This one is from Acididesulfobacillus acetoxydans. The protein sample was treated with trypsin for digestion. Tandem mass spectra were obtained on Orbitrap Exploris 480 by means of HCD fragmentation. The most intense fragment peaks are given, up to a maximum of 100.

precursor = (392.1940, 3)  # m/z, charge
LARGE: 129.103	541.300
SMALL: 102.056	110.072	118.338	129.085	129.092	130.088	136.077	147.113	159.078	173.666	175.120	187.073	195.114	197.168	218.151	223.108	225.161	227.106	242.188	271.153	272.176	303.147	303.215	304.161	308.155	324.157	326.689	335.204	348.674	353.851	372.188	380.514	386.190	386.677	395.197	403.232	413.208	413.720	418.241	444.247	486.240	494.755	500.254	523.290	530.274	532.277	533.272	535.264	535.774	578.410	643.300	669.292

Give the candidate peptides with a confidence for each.
1) DAYRHEVER: 99%

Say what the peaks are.
* 102.056 = imm E
* 110.072 = imm H
* 136.077 = imm Y
* 159.078 = a2+
* 175.120 = y1+
* 187.073 = b2+
* 304.161 = y2+
* 353.851 = y8+++
* 386.190 = precursor-H2O+++
* 386.677 = b6++
* 403.232 = y3+
* 486.240 = y7-NH3++
* 494.755 = y7++
* 530.274 = y8++
* 532.277 = y4+
* 643.300 = b5+